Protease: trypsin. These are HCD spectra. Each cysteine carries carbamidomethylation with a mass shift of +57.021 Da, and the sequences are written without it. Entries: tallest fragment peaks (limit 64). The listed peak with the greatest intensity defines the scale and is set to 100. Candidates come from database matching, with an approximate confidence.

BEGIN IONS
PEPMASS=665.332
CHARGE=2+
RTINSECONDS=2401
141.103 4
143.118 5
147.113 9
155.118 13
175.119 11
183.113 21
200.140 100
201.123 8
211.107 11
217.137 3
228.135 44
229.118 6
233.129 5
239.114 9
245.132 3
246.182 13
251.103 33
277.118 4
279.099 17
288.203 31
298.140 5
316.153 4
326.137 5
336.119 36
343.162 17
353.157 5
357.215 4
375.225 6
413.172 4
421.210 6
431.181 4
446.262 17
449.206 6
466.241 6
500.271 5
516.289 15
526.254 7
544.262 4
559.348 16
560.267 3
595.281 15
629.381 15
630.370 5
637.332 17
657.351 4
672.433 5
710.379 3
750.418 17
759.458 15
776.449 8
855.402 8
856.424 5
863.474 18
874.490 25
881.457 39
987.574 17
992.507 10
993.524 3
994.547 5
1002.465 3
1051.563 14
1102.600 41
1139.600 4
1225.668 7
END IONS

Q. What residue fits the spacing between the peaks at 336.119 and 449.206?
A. That is a gap of 113.087, so it matches leucine or isoleucine (L/I) (residue mass 113.084).

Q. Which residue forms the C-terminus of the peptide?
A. Arginine (R)

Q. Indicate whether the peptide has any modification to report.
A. No.

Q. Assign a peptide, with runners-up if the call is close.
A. DYGIMIFSDIR
Confidence: 99%

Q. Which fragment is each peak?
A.
881.457  y7
336.119  b3
251.103  a2
288.203  y2
637.332  y5
279.099  b2
750.418  y6
1051.563  y9
175.119  y1
421.210  a4
449.206  b4
994.547  y8
298.140  internal SDI-H2O
316.153  internal SDI
Likely co-fragmented peptide: NLDLDSIIAEVK, charge 2, m/z 665.37; its peaks: y1 147.113, b2 228.135, y2 246.182, b3 343.162, y3 375.225, y4 446.262, y5 559.348, y6 672.433, y7 759.458, y8 874.490, y9 987.574, y10 1102.600